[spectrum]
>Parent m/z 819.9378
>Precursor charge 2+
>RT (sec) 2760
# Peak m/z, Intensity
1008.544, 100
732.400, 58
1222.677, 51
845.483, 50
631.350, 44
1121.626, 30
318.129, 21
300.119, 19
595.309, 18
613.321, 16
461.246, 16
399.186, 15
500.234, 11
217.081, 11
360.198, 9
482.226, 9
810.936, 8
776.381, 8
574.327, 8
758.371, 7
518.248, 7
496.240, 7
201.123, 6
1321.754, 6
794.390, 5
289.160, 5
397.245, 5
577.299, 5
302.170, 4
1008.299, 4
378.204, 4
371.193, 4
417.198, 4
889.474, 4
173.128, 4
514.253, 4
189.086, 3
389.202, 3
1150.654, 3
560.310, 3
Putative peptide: SETVTLYITGLTANR
Certainty: 99%
Alternative assignments: none found
Calculated monoisotopic mass: 1637.8625 Da; Matched intensity: 72%; Measured neutral mass: 1637.861 Da; Residues the ladder does not order: S1-E2, L6-Y7, N14-R15
What each peak is: y2 289.16, y3 360.20, y4 461.25, y5 574.33, y6 631.35, y7 732.40, y8 845.48, y10 1121.63, y11 1222.68, y12 1321.75, b2 217.08, b3 318.13, b4 417.20, b5 518.25, b7 794.39, b3-H2O 300.12, b4-H2O 399.19, b5-H2O 500.23, b6-H2O 613.32, b7-H2O 776.38, b8-H2O 889.47, a2 189.09, a4 389.20, p-H2O 2+ 810.94, internal TV-CO 173.13, internal TV 201.12, internal TVT 302.17, internal TLY 378.20

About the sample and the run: Sample conditions: run type: standard. Tandem mass spectra were obtained by HCD. Material: synthetic peptides.